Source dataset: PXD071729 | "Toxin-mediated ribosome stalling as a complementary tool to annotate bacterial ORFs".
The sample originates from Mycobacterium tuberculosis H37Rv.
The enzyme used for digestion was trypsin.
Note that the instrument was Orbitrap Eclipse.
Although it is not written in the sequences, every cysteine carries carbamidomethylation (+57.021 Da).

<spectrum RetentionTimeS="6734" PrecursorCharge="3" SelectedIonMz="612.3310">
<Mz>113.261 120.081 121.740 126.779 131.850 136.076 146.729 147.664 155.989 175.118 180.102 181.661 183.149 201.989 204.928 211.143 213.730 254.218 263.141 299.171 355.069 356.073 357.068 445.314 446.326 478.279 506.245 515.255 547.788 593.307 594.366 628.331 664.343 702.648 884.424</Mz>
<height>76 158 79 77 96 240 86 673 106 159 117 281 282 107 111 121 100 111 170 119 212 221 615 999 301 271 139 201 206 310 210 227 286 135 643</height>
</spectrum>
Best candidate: DTNLALLPIGYADGVFR, 0.99
Modified residues: none
Calculated mass: 1833.9625 Da
Mass error: +4.7 ppm
Source protein: Alanine racemase (alr, P9WQA9)
Protein positions: 280-296
Species: Mycobacterium tuberculosis
Measured neutral mass: 1833.971 Da
Order not fixed by the main ion series: D1-A5, P8-I9, G10-Y11, G14-F16
Ions assigned: 175.118 y1 | 478.279 y4 | 593.307 y5 | 664.343 y6 | 884.424 y8 | 547.788 y10++ | 515.255 b5 | 628.331 b6 | 299.171 int NLA | 120.081 imm. F | 136.076 imm. Y